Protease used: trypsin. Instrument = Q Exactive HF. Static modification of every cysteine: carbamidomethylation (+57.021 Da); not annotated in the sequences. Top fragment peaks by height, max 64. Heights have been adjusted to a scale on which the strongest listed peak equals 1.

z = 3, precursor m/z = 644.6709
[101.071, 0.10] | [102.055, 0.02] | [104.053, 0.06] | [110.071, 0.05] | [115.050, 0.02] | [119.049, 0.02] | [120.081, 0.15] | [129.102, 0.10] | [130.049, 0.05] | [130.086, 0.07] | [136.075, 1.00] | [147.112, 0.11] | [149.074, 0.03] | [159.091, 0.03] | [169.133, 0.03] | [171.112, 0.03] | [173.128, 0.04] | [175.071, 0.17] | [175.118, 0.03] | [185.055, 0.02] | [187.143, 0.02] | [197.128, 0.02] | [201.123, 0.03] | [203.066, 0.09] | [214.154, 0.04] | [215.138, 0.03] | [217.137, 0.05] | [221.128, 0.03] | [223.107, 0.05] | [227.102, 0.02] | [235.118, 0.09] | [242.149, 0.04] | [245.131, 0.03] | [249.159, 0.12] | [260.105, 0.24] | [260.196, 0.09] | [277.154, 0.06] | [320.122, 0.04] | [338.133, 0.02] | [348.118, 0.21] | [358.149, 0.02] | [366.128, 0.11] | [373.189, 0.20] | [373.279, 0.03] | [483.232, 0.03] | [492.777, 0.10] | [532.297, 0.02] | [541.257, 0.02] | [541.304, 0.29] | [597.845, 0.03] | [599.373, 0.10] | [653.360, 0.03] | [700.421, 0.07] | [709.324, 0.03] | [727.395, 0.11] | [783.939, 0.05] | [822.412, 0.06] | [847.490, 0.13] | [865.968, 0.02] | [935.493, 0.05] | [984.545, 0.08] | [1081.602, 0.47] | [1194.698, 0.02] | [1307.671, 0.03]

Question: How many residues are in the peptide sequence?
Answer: Number of residues: 16.

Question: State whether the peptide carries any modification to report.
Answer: No, nothing to report.

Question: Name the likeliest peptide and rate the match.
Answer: DSYLMQIPHFTPEIIK
Certainty: 0.99

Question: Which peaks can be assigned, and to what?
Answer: imm Q (101.071), imm E (102.055), imm M (104.053), imm H (110.071), imm F (120.081), y1-H2O (129.102), y1-NH3 (130.086), imm Y (136.075), y1 (147.112), a2 (175.071), b2-H2O (185.055), y3²⁺ (187.143), b2 (203.066), internal QI-CO (214.154), internal LM-CO (217.137), internal PE (227.102), internal PH (235.118), internal QI (242.149), internal LM (245.131), internal YL-CO (249.159), internal MQ (260.105), y2 (260.196), internal YL (277.154), a3 (338.133), b3-H2O (348.118), b3 (366.128), internal LMQ (373.189), y3 (373.279), internal PHFT (483.232), y8²⁺ (492.777), y9-H2O²⁺ (532.297), y9²⁺ (541.304), y10²⁺ (597.845), y5 (599.373), y11-NH3²⁺ (653.360), y6 (700.421), internal PHFTPE (709.324), y12²⁺ (727.395), y13²⁺ (783.939), y7 (847.490), y8 (984.545), y9 (1081.602)

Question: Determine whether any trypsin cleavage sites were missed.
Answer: It has none.

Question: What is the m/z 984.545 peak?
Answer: The ion y8 gives the peak at m/z 984.545; it corresponds to the last 8 residues (HFTPEIIK), charge 1+.

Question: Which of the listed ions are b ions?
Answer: b2 and b3.

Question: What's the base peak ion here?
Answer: It is imm Y at m/z 136.075: the immonium ion of tyrosine.